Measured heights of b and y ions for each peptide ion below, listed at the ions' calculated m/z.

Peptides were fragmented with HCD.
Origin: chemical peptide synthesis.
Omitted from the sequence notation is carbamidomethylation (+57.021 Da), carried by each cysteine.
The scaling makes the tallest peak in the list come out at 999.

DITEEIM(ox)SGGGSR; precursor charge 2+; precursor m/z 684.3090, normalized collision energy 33
(175.12 100) (y1)
(229.12 749) (b2)
(262.15 40) (y2)
(319.17 90) (y3)
(330.17 300) (b3)
(334.15 60) (y7^2+)
(376.19 160) (y4)
(390.69 100) (y8^2+)
(433.22 430) (y5)
(455.21 70) (y9^2+)
(459.21 110) (b4)
(519.73 20) (y10^2+)
(520.25 939) (y6)
(570.25 210) (y11^2+)
(588.25 210) (b5)
(667.28 999) (y7)
(701.34 40) (b6)
(780.37 709) (y8)
(909.41 739) (y9)
(1038.45 370) (y10)
(1139.50 400) (y11)

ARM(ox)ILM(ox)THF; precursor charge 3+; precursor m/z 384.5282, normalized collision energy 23
(166.09 70) (y1)
(188.09 100) (b3^2+)
(228.15 40) (b2)
(244.64 90) (b4^2+)
(276.12 20) (y4^2+)
(301.18 70) (b5^2+)
(303.15 170) (y2)
(332.66 70) (y5^2+)
(374.70 20) (b6^2+)
(375.18 270) (b3)
(404.19 170) (y3)
(488.26 999) (b4)
(493.75 20) (b8^2+)
(540.77 30) (y8^2+)
(551.23 989) (y4)
(601.35 80) (b5)
(664.31 250) (y5)
(777.40 10) (y6)

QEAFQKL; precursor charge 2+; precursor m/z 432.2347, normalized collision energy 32
(132.10 340) (y1)
(258.11 180) (b2)
(260.20 999) (y2)
(268.17 80) (y4^2+)
(303.68 50) (y5^2+)
(329.15 150) (b3)
(366.69 280) (b6^2+)
(388.26 310) (y3)
(476.21 90) (b4)
(535.32 350) (y4)
(604.27 50) (b5)
(606.36 350) (y5)
(732.37 110) (b6)
(735.40 70) (y6)

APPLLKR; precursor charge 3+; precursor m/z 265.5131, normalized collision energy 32
(169.10 60) (b2)
(175.12 999) (y1)
(303.21 280) (y2)
(313.72 280) (y5^2+)
(416.30 859) (y3)
(529.38 939) (y4)
(626.43 709) (y5)

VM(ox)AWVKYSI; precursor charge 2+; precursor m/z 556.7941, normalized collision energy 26
(132.10 200) (y1)
(219.13 280) (y2)
(247.11 539) (b2)
(318.15 290) (b3)
(382.20 50) (y3)
(433.74 60) (y7^2+)
(491.25 80) (b8^2+)
(504.23 160) (b4)
(507.26 200) (y8^2+)
(510.29 280) (y4)
(603.30 120) (b5)
(609.36 370) (y5)
(795.44 340) (y6)
(866.48 999) (y7)
(894.45 130) (b7)
(981.49 80) (b8)
(1013.51 100) (y8)

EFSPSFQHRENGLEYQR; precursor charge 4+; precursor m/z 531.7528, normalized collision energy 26
(175.12 60) (y1)
(233.62 40) (y3^2+)
(277.12 20) (b2)
(303.18 60) (y2)
(461.20 10) (b4)
(466.24 320) (y3)
(526.26 70) (y12^3+)
(555.27 230) (y13^3+)
(587.62 999) (y14^3+)
(595.28 300) (y4)
(616.63 739) (y15^3+)
(623.29 90) (b10^2+)
(651.32 70) (y10^2+)
(665.65 10) (y16^3+)
(715.35 60) (y11^2+)
(788.88 80) (y12^2+)
(832.40 110) (y13^2+)

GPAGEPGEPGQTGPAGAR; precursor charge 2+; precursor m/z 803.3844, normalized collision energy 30
(155.08 100) (b2)
(175.12 20) (y1)
(226.12 110) (b3)
(283.14 60) (b4)
(303.18 20) (y3)
(412.18 310) (b5)
(456.24 90) (y10^2+)
(471.27 20) (y5)
(509.24 30) (b6)
(528.29 40) (y6)
(566.26 30) (b7)
(597.80 529) (y13^2+)
(629.34 60) (y7)
(695.30 180) (b8)
(774.87 40) (y17^2+)
(911.47 659) (y10)
(1040.51 40) (y11)
(1097.53 60) (y12)
(1194.59 999) (y13)
(1323.63 30) (y14)
(1380.65 40) (y15)
(1451.69 40) (y16)

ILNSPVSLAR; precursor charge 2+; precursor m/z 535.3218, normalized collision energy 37
(175.12 140) (y1)
(227.18 360) (b2)
(246.16 40) (y2)
(321.70 140) (y6^2+)
(341.22 90) (b3)
(359.24 40) (y3)
(365.22 20) (y7^2+)
(428.25 20) (b4)
(446.27 180) (y4)
(545.34 110) (y5)
(642.39 719) (y6)
(711.40 30) (b7)
(729.43 370) (y7)
(843.47 999) (y8)
(956.55 160) (y9)

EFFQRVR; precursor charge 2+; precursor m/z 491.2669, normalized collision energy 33
(175.12 687) (y1)
(274.19 183) (y2)
(277.12 226) (b2)
(353.21 204) (y5^2+)
(426.75 999) (y6^2+)
(558.35 75) (y4)
(705.42 226) (y5)
(708.35 344) (b5)
(807.41 183) (b6)

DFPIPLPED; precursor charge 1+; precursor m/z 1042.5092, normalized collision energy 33
(263.10 80) (b2)
(360.14 999) (y3)
(473.24 80) (b4)
(570.28 230) (y5)
(683.38 20) (b6)
(780.41 20) (y7)

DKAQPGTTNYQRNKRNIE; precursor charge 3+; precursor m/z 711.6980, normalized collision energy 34
(244.13 90) (b2)
(315.17 90) (b3)
(443.22 60) (b4)
(718.37 20) (y11^2+)
(768.90 20) (y12^2+)
(773.43 20) (y6)
(797.41 60) (y13^2+)
(845.93 999) (y14^2+)
(909.96 170) (y15^2+)
(936.97 30) (b16^2+)
(945.48 300) (y16^2+)

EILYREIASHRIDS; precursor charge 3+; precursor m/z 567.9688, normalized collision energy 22
(243.13 250) (b2)
(673.84 250) (y11^2+)
(714.35 125) (y6)
(730.39 999) (y12^2+)
(785.39 125) (y7)

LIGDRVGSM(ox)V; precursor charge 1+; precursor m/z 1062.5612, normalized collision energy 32
(227.18 162) (b2)
(265.12 108) (y2)
(352.15 81) (y3)
(399.22 135) (b4)
(409.18 81) (y4)
(508.24 135) (y5)
(555.32 999) (b5)
(654.39 189) (b6)
(664.34 810) (y6)
(711.41 162) (b7)
(798.45 162) (b8)
(945.48 270) (b9)